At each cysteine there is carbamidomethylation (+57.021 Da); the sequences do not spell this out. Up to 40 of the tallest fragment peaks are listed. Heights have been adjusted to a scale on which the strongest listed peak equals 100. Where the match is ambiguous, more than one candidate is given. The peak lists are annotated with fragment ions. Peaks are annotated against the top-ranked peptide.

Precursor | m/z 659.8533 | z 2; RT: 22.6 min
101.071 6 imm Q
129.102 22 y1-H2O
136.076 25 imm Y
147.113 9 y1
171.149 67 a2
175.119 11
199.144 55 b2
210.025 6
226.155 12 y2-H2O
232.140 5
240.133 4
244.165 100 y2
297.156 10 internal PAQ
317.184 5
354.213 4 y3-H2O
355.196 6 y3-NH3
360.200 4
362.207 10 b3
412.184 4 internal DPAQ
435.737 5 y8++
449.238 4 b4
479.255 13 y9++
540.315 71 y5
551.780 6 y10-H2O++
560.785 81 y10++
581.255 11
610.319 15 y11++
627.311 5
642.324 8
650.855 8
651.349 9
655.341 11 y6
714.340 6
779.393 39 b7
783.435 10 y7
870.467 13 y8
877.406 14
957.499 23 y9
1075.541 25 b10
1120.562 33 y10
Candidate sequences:
1. VVYSSKDPAQPK	99%
Mods: none; Elemental formula: C59H95N15O19; Calculated monoisotopic mass: 1317.6929 Da; Mass error: -0.6 ppm; Intensity explained: 88%; Cleavages seen: 9 of 11; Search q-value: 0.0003; Organism: Homo sapiens; Measured neutral mass: 1317.692 Da; Order not fixed by the main ion series: P8-Q10

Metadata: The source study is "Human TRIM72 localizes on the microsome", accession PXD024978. Source organism: Homo sapiens. The sample: strain: HEK293T; material: TRIM72-bound microvesicle fraction (size exclusion chromatography); genotype: overexpression of 2xStrep-tagged human TRIM72; time: 48 h after transfection; extract: streptactin affinity purification and size exclusion fraction, FASP digest. The peptides come from proteins digested with trypsin. The peptide ions were fragmented by HCD; the mass spectrometer was Q Exactive.